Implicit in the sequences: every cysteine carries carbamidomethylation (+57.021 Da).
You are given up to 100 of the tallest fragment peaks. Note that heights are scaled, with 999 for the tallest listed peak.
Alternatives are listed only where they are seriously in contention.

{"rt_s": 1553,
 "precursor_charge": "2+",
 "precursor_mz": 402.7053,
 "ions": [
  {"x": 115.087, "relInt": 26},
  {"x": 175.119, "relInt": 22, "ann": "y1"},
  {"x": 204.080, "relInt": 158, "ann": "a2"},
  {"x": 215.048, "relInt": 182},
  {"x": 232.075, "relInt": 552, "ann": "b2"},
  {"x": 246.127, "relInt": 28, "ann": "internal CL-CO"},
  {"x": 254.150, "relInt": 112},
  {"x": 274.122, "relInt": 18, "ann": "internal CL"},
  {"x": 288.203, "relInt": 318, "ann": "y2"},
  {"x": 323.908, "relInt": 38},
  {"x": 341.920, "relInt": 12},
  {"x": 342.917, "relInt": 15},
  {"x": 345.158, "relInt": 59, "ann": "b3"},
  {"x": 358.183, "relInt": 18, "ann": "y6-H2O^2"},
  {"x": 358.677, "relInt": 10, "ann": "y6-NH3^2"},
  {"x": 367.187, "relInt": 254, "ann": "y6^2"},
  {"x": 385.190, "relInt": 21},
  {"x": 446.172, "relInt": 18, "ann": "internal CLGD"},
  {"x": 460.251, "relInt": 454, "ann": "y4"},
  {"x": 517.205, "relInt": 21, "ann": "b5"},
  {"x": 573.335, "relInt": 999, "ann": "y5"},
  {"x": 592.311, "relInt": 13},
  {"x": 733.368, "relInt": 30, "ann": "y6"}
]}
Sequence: ACLGDLR, secure, 98%
PTMs: only the fixed ones; Molecular formula: C32H57N11O11S; Theoretical neutral mass: 803.3960 Da; Error: +0.1 ppm; Explained intensity: 88%; Precursor neutral mass: 803.396 Da; Residues the ladder does not order: G4-D5

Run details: These are HCD spectra. These are synthetic peptides, not a digest.